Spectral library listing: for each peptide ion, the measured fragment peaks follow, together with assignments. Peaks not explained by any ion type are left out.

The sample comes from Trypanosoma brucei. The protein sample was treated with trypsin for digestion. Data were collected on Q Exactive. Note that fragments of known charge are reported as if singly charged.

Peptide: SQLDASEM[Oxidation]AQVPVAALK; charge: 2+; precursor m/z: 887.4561
129.103 8 y1-H2O
130.087 2 y1-NH3
147.113 10 y1
169.134 3 internal VP-CO
187.072 2 internal DA
197.129 4 internal VP
198.088 2 b2-H2O
199.073 5 b2-NH3
216.098 64 b2
228.135 2 internal QV
229.119 5 internal LD
242.150 2 internal QL
260.197 10 y2
268.166 5 internal PVA
274.103 2 internal DAS
300.156 3 internal LDA
311.171 2 b3-H2O
312.156 2 b3-NH3
329.182 9 b3
331.235 11 y3
339.203 12 internal PVAA
347.140 2 internal M[Oxidation]AQ
402.272 15 y4
427.184 3 b4-NH3
435.155 2 internal ASEM[Oxidation]
444.208 10 b4
452.289 5 internal PVAAL
497.238 4 b5-H2O
498.224 3 b5-NH3
515.246 5 b5
598.394 100 y6
602.277 2 b6
697.460 17 y7
713.306 2 b7-H2O
808.490 2 y8-NH3
825.522 8 y8
896.560 20 y9
979.596 6 y10-CH4SO
1043.594 15 y10
1172.634 7 y11
1195.666 8 y12-CH4SO
1259.667 12 y12
1266.705 3 y13-CH4SO
1330.710 5 y13
1381.734 3 y14-CH4SO
Match probability: 99%

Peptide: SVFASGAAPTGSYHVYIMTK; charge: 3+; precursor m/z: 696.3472
110.072 10 imm. H
120.081 85 imm. F
129.103 30 y1-H2O
130.086 9 y1-NH3
136.076 23 imm. Y
147.113 19 y1
159.113 53 a2
187.108 30 b2
198.088 8 internal ASG-H2O
216.098 24 internal ASG
248.161 10 y2
287.136 9 internal ASGA
334.177 15 b3
379.201 11 y3
1299.636 6 y11
1396.692 100 y12
1467.726 19 y13
Match probability: 99%

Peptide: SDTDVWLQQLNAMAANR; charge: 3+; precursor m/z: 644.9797
101.071 35 imm. Q
159.092 55 imm. W
175.071 24 a2
175.119 77 y1
203.066 33 b2
419.140 20 b4
431.234 32 y4
562.274 79 y5
633.317 17 y6
747.354 100 y7
860.440 35 y8
988.490 31 y9
Match probability: 99%

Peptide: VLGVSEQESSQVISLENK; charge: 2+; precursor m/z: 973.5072
129.103 39 y1-H2O
147.115 5 y1
185.165 31 a2
201.123 8 internal IS
213.160 39 b2
244.129 8 y2-NH3
261.156 29 y2
270.181 73 b3
345.141 10 internal SEQ
372.191 19 y3-H2O
390.199 29 y3
402.195 7 internal SSQV
503.285 6 y4
590.313 100 y5
681.351 6 y12++
703.393 28 y6
1104.586 40 y10
1233.627 24 y11
1344.659 6 y12-NH3
1361.680 7 y12
1577.777 7 y14
Match probability: 99%

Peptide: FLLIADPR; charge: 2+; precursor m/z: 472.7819
120.081 69 imm. F
175.119 9 y1
199.181 8 internal LL-CO
227.176 4 internal LL
233.165 33 a2
254.161 2 y2-H2O
255.145 4 y2-NH3
261.160 28 b2
272.172 100 y2
374.245 5 b3
458.235 3 y4
571.321 8 y5
684.405 17 y6
797.481 2 y7
Match probability: 99%